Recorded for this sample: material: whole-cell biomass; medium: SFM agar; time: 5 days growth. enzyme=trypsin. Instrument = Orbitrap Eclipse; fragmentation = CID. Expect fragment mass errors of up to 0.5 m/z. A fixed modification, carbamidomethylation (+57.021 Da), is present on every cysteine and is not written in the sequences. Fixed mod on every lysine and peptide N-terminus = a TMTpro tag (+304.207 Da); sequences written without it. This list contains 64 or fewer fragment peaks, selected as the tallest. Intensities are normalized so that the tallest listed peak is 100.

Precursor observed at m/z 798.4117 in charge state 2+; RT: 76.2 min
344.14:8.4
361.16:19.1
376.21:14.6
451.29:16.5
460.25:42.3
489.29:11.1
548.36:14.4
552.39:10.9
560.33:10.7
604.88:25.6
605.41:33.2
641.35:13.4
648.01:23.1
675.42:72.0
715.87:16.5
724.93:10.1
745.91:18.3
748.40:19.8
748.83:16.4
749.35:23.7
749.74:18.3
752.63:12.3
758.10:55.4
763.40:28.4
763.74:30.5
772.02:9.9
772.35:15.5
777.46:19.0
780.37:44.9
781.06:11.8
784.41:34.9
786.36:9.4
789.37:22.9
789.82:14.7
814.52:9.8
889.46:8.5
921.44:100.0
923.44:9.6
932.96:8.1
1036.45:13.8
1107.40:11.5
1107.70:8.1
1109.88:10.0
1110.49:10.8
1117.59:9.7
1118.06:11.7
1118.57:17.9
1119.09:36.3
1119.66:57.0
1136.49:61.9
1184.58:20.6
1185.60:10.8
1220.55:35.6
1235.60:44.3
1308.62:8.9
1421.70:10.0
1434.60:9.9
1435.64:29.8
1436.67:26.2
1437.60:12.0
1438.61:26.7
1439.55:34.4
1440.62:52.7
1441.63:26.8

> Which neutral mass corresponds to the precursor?
Result 1594.809 Da; calc: (m/z − 1.00728) × 2.

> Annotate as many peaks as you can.
361.16 [y2 +WR] | 460.25 [y3 +V] | 777.46 [y6 +AMD] | 921.44 [y8 +GS] | 1036.45 [y9 +D] | 1107.40 [y10 +A] | 1220.55 [y11 +L] | 376.21 [b1 +A] | 489.29 [b2 +L] | 560.33 [b3 +A] | 675.42 [b4 +D] | 1136.49 [b9] | 1235.60 [b10 +V] | 1421.70 [b11 +W] | 344.14 [y2-NH3] | 1118.57 [b9-H2O] | 789.37 [parent-H2O 2+]

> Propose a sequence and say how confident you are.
{"ALADGSAMDVWR": "confident, 99%"}

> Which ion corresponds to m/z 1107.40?
The ion at m/z 1107.40 is y10, corresponding to the last 10 residues (ADGSAMDVWR), charge 1+.

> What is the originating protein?
Thymidine phosphorylase (KY5_5023, A0A291QEA3), residues 293 to 304; number of other genes with the same peptide: 1.

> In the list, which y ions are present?
y2, y3, y6, y8, y9, y10 and y11.